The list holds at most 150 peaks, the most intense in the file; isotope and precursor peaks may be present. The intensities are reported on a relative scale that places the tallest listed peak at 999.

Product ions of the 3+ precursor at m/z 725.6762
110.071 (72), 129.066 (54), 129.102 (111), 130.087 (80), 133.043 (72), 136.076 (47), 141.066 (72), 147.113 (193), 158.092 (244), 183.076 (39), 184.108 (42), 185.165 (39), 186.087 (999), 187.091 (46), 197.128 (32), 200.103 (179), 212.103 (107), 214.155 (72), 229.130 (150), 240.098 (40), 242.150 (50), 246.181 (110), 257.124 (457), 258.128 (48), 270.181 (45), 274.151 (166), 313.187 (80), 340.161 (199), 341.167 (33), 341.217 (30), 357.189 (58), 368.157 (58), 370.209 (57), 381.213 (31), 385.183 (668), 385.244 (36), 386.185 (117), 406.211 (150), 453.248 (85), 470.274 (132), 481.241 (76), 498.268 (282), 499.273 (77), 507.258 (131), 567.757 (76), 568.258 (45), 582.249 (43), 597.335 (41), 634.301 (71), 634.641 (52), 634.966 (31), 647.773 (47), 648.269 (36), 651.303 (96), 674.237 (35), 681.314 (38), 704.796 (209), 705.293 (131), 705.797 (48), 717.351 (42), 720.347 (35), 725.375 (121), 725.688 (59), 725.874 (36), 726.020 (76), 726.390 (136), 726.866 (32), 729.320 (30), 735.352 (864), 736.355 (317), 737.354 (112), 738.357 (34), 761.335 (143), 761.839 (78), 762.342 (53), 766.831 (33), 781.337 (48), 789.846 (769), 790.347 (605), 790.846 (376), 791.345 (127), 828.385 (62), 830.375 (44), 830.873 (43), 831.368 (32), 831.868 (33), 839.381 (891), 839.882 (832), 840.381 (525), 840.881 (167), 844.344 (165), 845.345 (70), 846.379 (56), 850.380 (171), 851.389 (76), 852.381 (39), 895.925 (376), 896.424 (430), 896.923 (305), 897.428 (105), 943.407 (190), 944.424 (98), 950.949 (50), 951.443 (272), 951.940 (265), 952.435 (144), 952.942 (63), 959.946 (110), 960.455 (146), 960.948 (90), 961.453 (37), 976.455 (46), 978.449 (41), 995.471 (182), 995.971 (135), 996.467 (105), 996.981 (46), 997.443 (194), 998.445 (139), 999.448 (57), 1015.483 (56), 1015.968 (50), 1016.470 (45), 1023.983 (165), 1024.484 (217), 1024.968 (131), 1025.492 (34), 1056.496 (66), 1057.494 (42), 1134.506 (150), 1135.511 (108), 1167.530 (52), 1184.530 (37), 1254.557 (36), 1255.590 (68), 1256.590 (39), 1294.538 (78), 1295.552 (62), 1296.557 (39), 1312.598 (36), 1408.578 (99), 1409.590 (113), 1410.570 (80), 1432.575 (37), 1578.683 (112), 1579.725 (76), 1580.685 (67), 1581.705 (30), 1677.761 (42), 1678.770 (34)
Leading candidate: (+57.02)-AGAQIVGINC(+57.02)HFDPMTC(+57.02)VK (confidence 0.85) or other (confidence 0.15)
PTMs: carbamidomethylation on the N-terminus, carbamidomethylation on C10 and carbamidomethylation on C17
Theoretical neutral mass: 2174.0071 Da
Intensity explained: 81%
Bonds covered: 17 of 18
Neutral mass: 2174.007 Da
Fragment assignments: H immonium at 110.071, b1 at 129.066, y1-H2O at 129.102, y1-NH3 at 130.087, C(cam) immonium at 133.043, y1 at 147.113, a2 at 158.092, b2 at 186.087, b2 13C at 187.091, AQ internal at 200.103, QI-CO internal at 214.155, a3 at 229.130, QI internal at 242.150, y2 at 246.181, b3 at 257.124, b3 13C at 258.128, IVG internal at 270.181, AQI internal at 313.187, QIV internal at 341.217, a4 at 357.189, b4-NH3 at 368.157, GAQI internal at 370.209, b4 at 385.183, b4 13C at 386.185, y3 at 406.211, a5 at 470.274, b5-NH3 at 481.241, b5 at 498.268, b5 13C at 499.273, y4 at 507.258, y9(2+) at 567.757, y9(2+) 13C at 568.258, b6 at 597.335, y10(2+) at 647.773, y11(2+) at 704.796, y11(2+) 13C at 705.293, y11(2+) 13C2 at 705.797, y6 at 735.352, y6 13C at 736.355, y6 13C2 at 737.354, y6 13C3 at 738.357, y12(2+) at 761.335, y12(2+) 13C at 761.839, y12(2+) 13C2 at 762.342, y13-NH3(2+) at 781.337, y13(2+) at 789.846, y13(2+) 13C at 790.347, y13(2+) 13C2 at 790.846, y13(2+) 13C3 at 791.345, y14-H2O(2+) at 830.375, y14-H2O(2+) 13C at 830.873, y14-H2O(2+) 13C2 at 831.368, y14-H2O(2+) 13C3 at 831.868, y14(2+) at 839.381, y14(2+) 13C at 839.882, y14(2+) 13C2 at 840.381, y14(2+) 13C3 at 840.881, y7 at 850.380, y7 13C at 851.389, y15(2+) at 895.925, y15(2+) 13C at 896.424, y15(2+) 13C2 at 896.923, y15(2+) 13C3 at 897.428, y16-H2O(2+) at 950.949, y16-NH3(2+) at 951.443, y16-NH3(2+) 13C at 951.940, y16-NH3(2+) 13C2 at 952.435, y16-NH3(2+) 13C3 at 952.942, y16(2+) at 959.946, y16(2+) 13C at 960.455, y16(2+) 13C2 at 960.948, y16(2+) 13C3 at 961.453, y17(2+) at 995.471, y17(2+) 13C at 995.971, y17(2+) 13C2 at 996.467, y8 at 997.443, y8 13C at 998.445, y8 13C2 at 999.448, y18(2+) at 1023.983, y18(2+) 13C at 1024.484, y9 at 1134.506, y9 13C at 1135.511, y10 at 1294.538, y10 13C at 1295.552, y10 13C2 at 1296.557, y11 at 1408.578, y11 13C at 1409.590, y13 at 1578.683, y14 at 1677.761, y14 13C at 1678.770

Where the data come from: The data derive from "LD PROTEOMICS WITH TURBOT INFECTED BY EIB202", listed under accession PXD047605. This sample is of Scophthalmus maximus origin. Digestion enzyme: trypsin. The instrument in this experiment was Q Exactive HF; ions were fragmented by HCD.